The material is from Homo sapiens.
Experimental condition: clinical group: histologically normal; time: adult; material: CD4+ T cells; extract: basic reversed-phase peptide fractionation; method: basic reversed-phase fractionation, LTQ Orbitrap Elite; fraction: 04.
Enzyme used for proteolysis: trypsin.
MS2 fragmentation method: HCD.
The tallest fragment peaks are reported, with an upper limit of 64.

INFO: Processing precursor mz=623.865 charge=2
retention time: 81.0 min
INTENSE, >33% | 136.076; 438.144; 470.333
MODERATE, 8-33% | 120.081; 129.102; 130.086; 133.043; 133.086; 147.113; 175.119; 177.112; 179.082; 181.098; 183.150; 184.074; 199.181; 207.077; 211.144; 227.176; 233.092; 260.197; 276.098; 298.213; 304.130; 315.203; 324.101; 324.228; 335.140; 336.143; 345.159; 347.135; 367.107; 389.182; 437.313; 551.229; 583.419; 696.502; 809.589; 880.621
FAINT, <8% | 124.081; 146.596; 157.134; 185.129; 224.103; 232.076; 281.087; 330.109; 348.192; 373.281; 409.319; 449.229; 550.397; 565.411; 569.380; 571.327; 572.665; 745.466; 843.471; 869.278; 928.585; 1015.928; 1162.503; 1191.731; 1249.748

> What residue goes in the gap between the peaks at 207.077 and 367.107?
Delta = 160.030; match: cysteine (C) with carbamidomethylation (residue mass 160.031).

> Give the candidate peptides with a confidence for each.
1. [Carbamyl]-YC[Carbamidomethyl]ALLLPLLK, very strong, 99%

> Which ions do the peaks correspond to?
{"470.33": "y4", "136.08": "Imm-Y", "438.14": "b3", "260.20": "y2", "211.14": "LP internal", "147.11": "y1", "583.42": "y5", "367.11": "b2", "179.08": "a1", "809.59": "y7", "324.23": "LLP internal", "133.04": "Imm-C(cam)", "345.16": "C[Carbamidomethyl]AL internal", "880.62": "y8", "696.50": "y6", "207.08": "b1", "551.23": "b4", "130.09": "y1-17", "183.15": "LP-28 internal", "298.21": "ALL internal", "199.18": "LL-28 internal", "129.10": "y1-18", "227.18": "LL internal", "437.31": "LLLP internal", "185.13": "AL internal", "232.08": "C[Carbamidomethyl]A internal", "157.13": "AL-28 internal", "373.28": "y3"}

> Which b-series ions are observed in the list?
b1, b2, b3 and b4.

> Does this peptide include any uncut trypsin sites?
No, none.

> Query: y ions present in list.
y1, y2, y3, y4, y5, y6, y7 and y8.

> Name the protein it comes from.
Translation initiation factor eIF2B subunit epsilon (EIF2B5, Q13144), residues 617 to 626.